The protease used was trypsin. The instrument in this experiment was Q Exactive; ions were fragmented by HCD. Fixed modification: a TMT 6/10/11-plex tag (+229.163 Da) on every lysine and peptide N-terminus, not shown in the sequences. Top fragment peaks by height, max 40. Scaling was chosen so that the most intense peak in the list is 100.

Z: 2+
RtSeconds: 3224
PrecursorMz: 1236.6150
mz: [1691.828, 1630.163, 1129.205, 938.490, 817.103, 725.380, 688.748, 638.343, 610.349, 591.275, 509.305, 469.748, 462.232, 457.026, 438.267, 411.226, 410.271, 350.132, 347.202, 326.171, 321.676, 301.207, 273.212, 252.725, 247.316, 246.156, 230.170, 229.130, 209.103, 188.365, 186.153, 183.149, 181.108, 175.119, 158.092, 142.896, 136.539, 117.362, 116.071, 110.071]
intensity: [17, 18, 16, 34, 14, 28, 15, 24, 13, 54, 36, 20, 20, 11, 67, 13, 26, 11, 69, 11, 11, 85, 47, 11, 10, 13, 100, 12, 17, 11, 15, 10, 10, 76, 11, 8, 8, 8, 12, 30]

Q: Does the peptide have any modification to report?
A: No, none to report.

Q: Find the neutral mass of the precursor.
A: 2471.215 Da, found by subtracting 1.00728 from the m/z and multiplying the difference by 2.

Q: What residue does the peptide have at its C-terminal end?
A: Arginine, i.e. R.

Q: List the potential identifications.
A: AHAESVNLQFETPLDEDTAR
Certainty: 99%
Could also be: none close

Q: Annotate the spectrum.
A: tag ion (230.170), b1 (301.207), y1 (175.119), y3 (347.202), b2 (438.267), y5 (591.275), a1 (273.212), b3 (509.305), b7 (938.490), imm(H) (110.071), b5 (725.380), a2 (410.271), b4 (638.343), y4 (462.232), int HA (209.103), a4 (610.349), y2 (246.156), y2-NH3 (229.130), int PLD (326.171), y1-NH3 (158.092), int HA-CO (181.108)

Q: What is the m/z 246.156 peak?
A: m/z 246.156 is y2: the last 2 residues (AR), charge 1+.

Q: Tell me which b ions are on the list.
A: b1, b2, b3, b4, b5 and b7.

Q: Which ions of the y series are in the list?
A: y1, y2, y3, y4 and y5.

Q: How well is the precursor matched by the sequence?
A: The m/z calculates to 1236.6138, so the error is +0.9 ppm.